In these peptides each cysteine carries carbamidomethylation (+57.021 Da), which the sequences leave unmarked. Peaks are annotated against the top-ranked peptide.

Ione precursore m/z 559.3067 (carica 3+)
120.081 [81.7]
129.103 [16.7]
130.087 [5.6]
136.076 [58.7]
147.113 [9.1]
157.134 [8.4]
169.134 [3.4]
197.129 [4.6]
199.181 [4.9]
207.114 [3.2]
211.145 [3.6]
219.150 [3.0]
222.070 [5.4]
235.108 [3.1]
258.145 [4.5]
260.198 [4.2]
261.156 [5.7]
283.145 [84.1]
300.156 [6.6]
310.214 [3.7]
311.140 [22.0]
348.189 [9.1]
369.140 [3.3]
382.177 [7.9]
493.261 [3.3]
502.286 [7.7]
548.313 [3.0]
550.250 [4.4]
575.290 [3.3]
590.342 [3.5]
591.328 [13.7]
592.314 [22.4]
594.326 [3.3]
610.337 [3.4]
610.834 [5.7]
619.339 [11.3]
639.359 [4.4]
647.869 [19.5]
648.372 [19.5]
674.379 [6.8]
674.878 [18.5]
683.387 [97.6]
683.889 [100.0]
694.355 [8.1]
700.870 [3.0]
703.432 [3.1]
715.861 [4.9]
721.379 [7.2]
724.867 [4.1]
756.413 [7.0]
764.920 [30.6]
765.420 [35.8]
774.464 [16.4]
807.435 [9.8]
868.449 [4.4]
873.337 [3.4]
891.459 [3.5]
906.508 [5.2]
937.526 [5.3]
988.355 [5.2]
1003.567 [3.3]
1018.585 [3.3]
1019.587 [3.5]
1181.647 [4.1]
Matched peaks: y1 (147.113), y2 (261.156), y3 (348.189), y5 (592.314), y11^2 (647.869), y12^2 (683.387), y13^2 (764.920), b2 (311.140), b3 (382.177), b10 (1181.647), b10^2 (591.328), y1-18 (129.103), y1-17 (130.087), y11-17^2 (639.359), y12-18^2 (674.379), y12-17^2 (674.878), y13-17^2 (756.413), a2 (283.145), YA-28 internal (207.114), YA internal (235.108), immonium F (120.081), immonium Y (136.076), y11^2 M+1 (648.372), y12^2 M+1 (683.889), y13^2 M+1 (765.420)
Best candidate: FYAISARFKPFSNK
Est. probability: 0.99
Could also be: -
PTMs: none; Molecular formula: C81H118N20O19; Theoretical neutral mass: 1674.8882 Da; Explained intensity: 78%; Order not shown by the fragments: I4-K9

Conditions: This one is from Homo sapiens. The peptides result from digestion with trypsin. The spectra were recorded with HCD fragmentation.